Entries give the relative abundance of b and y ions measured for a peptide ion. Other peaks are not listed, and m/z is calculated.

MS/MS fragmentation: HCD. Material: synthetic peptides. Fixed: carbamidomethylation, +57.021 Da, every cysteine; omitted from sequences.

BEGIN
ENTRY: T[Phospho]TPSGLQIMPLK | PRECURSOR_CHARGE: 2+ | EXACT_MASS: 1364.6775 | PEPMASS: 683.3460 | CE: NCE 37
#mass/charge	intensity	ion
147.11	0.260	y1
260.20	0.110	y2
283.07	0.010	b2
357.25	1.000	y3
488.29	0.380	y4
542.32	0.400	y10++
592.84	0.020	y11++
601.37	0.150	y5
729.43	0.180	y6
842.52	0.090	y7
899.54	0.300	y8
986.57	0.490	y9
1083.62	0.370	y10
1184.67	0.060	y11
END

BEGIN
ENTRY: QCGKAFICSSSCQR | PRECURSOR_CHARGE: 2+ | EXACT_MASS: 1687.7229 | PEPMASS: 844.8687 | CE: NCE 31
#mass/charge	intensity	ion
175.12	0.200	y1
289.10	0.260	b2
303.18	0.060	y2
346.12	0.100	b3
463.21	0.060	y3
545.25	0.090	b5
550.24	0.120	y4
637.27	0.180	y5
672.31	0.050	y11++
692.32	0.070	b6
700.82	0.190	y12++
724.30	0.330	y6
780.84	0.200	y13++
805.40	0.060	b7
884.33	1.000	y7
997.42	0.730	y8
1144.49	0.880	y9
1215.52	0.930	y10
1343.62	0.060	y11
1400.64	0.400	y12
END

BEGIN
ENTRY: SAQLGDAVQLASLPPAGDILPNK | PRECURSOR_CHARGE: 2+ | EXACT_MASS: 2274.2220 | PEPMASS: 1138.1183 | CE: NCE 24
#mass/charge	intensity	ion
287.14	0.020	b3
358.21	0.230	y3
400.22	0.020	b4
471.29	0.040	y4
572.27	0.020	b6
584.38	0.010	y5
643.30	0.060	b7
742.37	0.110	b8
756.43	0.020	y7
870.43	0.050	b9
924.51	0.040	y9
983.52	0.110	b10
1021.57	1.000	y10
1054.55	0.110	b11
1134.65	0.070	y11
1141.58	0.050	b12
1221.68	0.120	y12
1254.67	0.110	b13
1292.72	0.120	y13
1405.80	0.060	y14
1533.86	0.060	y15
1632.93	0.020	y16
1918.03	0.020	b20
END

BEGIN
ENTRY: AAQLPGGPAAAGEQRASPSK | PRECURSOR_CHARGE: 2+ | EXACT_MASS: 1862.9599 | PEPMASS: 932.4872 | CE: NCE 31
#mass/charge	intensity	ion
143.08	0.120	b2
147.11	0.020	y1
234.14	0.020	y2
271.14	0.990	b3
331.20	0.140	y3
384.22	0.150	b4
418.23	0.050	y4
481.28	0.020	b5
489.27	0.010	y5
595.32	0.040	b7
635.33	0.040	y13++
645.37	0.020	y6
663.84	0.070	y14++
692.35	0.040	y15++
740.88	0.960	y16++
773.43	0.100	y7
797.42	0.150	y17++
834.45	0.010	b10
861.45	0.020	y18++
896.97	0.030	y19++
959.49	0.140	y9
1030.53	0.170	y10
1101.56	0.080	y11
1172.60	0.030	y12
1269.65	0.140	y13
1326.68	0.060	y14
1383.70	0.110	y15
1480.75	1.000	y16
1533.78	0.060	b17
1593.83	0.040	y17
END

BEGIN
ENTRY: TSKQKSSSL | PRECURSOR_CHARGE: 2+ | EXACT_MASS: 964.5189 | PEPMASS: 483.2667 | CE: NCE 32
#mass/charge	intensity	ion
132.10	0.510	y1
189.09	0.580	b2
219.13	0.760	y2
374.20	0.170	b7++
389.23	0.940	y7++
432.74	0.720	y8++
445.24	0.320	b4
521.29	0.500	y5
649.35	1.000	y6
777.45	0.950	y7
834.43	0.200	b8
864.48	0.230	y8
END